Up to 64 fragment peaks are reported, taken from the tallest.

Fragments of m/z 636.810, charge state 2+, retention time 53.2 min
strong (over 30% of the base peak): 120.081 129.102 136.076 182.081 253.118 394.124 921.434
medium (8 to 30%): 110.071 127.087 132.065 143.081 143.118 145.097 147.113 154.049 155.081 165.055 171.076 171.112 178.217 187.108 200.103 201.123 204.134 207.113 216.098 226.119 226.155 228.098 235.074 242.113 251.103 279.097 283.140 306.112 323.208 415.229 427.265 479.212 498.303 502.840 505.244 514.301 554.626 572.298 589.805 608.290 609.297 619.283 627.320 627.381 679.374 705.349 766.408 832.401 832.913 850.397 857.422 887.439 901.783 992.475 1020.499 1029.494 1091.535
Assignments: y1 +Y 182.081, y2 +A 253.118, y6 679.374, y7 +S 766.408, b2 +YD 279.097, b3 +D 394.124, b7 850.397, b8 +A 921.434, b9 +V 1020.499, b10 +A 1091.535, a2 251.103, int(SKQA) 415.229, int(KQAV) 427.265, Imm-Y 136.076
Assignment: YDDLSKQAVAY, almost certain, 99%
Modifications: none | Formula: C57H85N13O20 | Theoretical neutral mass: 1271.6034 Da | Matched intensity: 39% | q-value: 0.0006 | Organism: Homo sapiens | Precursor neutral mass: 1271.605 Da | Order taken from the database: Y1-D2, K6-Q7

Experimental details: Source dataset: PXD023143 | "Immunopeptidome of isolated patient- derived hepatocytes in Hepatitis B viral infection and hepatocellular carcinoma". Sample origin: Homo sapiens. Conditions of this sample: extract: HLA-I bound peptides (immunoprecipitation). Proteolytic digestion was not part of the sample preparation. MS2 spectra: HCD, acquired on Orbitrap Fusion Lumos.